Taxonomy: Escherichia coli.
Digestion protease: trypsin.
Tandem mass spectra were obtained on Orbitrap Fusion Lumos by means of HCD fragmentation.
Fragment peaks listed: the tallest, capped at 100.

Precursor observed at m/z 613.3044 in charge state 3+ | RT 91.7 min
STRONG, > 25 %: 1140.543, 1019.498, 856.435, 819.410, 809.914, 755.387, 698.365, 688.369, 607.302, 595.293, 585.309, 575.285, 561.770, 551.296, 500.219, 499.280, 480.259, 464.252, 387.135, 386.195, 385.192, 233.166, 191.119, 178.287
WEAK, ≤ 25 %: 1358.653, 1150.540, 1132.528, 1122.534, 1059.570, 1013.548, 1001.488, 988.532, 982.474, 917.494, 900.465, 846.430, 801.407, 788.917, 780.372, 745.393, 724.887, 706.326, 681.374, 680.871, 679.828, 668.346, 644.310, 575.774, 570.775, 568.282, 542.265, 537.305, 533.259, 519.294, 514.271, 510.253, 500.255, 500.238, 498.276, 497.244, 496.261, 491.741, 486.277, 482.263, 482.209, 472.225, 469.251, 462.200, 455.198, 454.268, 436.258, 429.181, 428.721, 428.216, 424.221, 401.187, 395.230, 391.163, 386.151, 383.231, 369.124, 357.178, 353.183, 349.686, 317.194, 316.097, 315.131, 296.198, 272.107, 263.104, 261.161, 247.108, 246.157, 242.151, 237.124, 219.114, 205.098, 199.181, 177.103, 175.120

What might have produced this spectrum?
IFADQIMYTGFAYAAR
Confidence: high, 99%

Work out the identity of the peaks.
755.387 [y7] | 551.296 [y5] | 480.259 [y4] | 856.435 [y8] | 1019.498 [y9] | 819.410 [b7] | 688.369 [b6] | 698.365 [y6] | 191.119 [int(FA-CO)] | 607.302 [prec-H2O 3+] | 233.166 [a2] | 575.285 [b5] | 1140.543 [b10] | 261.161 [b2] | 317.194 [y3] | 982.474 [b8] | 780.372 [y14-H2O 2+] | 219.114 [int(FA)] | 428.721 [y8 2+] | 510.253 [y9 2+] | 1150.540 [y10] | 1132.528 [y10-H2O] | 246.157 [y2] | 1122.534 [b10-H2O] | 1001.488 [y9-H2O] | 349.686 [y6 2+] | 315.131 [int(ADQ)] | 801.407 [b7-H2O] | 175.120 [y1] | 575.774 [y10 2+] | 205.098 [int(GF)] | 462.200 [int(FADQ)] | 242.151 [int(QI)] | 1358.653 [b12] | 428.216 [int(ADQI)] | 177.103 [int(GF-CO)] | 357.178 [int(DQI)]

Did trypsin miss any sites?
No site was missed.

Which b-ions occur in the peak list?
b2, b5, b6, b7, b8, b10 and b12.